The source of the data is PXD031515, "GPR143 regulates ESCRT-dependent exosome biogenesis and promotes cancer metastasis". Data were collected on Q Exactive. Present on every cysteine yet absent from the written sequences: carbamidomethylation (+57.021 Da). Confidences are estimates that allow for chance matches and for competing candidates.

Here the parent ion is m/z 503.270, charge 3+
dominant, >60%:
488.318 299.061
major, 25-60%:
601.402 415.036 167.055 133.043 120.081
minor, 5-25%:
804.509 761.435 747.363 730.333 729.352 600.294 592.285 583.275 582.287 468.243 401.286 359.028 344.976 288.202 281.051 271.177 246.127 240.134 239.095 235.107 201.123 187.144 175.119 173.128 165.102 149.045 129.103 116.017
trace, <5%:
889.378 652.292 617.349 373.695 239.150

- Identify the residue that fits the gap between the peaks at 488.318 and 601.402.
  Taking the difference yields 113.084, in agreement with leucine or isoleucine (L/I), residue mass 113.084.

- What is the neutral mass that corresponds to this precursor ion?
  1506.788 Da; that is (m/z − 1.00728) times 3.

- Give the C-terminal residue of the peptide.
  R = arginine.

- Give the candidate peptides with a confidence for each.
  QKEVDFCISLLR
Estimated probability: 99%

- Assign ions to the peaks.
  y1 175.119; y2 288.202; y3 401.286; y4 488.318; y5 601.402; y6 761.435; b5 600.294; b6 747.363; y2-NH3 271.177; b2-H2O 239.150; b2-NH3 240.134; b2-H2O++ 120.081; b4-NH3 468.243; b5-H2O 582.287; b5-NH3 583.275; b6-H2O 729.352; b6-NH3 730.333; b7-H2O 889.378; IS-CO internal 173.128; IS internal 201.123; C(cam) immonium 133.043

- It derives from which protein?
  Integrator complex subunit 3 (INTS3, Q68E01), residues 231 to 242.

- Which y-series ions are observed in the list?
  y1, y2, y3, y4, y5 and y6.

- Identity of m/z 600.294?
  The signal at m/z 600.294 corresponds to b5, namely the first 5 residues (QKEVD), charge 1+.

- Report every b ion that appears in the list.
  b5 and b6.